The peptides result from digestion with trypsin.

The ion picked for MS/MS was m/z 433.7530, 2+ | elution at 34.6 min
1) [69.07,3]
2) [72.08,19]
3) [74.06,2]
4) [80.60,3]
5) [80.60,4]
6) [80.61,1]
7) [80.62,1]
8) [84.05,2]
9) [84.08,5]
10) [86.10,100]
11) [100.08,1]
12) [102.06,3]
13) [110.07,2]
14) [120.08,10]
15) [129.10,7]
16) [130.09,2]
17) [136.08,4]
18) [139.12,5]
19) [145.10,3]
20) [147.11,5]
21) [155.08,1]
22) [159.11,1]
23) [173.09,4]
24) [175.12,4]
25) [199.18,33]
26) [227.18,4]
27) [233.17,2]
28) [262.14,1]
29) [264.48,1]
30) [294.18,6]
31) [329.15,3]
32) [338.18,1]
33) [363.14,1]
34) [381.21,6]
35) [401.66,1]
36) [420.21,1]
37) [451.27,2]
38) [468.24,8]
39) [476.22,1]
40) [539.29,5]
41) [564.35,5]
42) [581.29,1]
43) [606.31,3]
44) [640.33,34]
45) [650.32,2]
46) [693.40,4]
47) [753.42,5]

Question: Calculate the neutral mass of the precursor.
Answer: Subtract 1.00728 from the m/z and multiply the result by 2: 865.491 Da.

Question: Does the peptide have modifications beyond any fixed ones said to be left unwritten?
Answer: No, nothing to report.

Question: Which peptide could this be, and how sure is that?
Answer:
  IITASSFK (confidence 0.99)

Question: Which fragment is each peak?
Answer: T immonium at 74.06, K-17 immonium at 84.08, L/I immonium at 86.10, F immonium at 120.08, y1-18 at 129.10, y1-17 at 130.09, TA-28 internal at 145.10, y1 at 147.11, TA-18 internal at 155.08, TA internal at 173.09, a2 at 199.18, b2 at 227.18, y2 at 294.18, y3 at 381.21, y4 at 468.24, y5 at 539.29, y6 at 640.33, y7 at 753.42

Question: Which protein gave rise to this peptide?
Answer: Sodium/potassium-transporting ATPase subunit alpha (G4VGA5), residues 199 to 206.

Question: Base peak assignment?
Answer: The annotation at m/z 86.10 is L/I immonium, which stands for the immonium ion of leucine or isoleucine.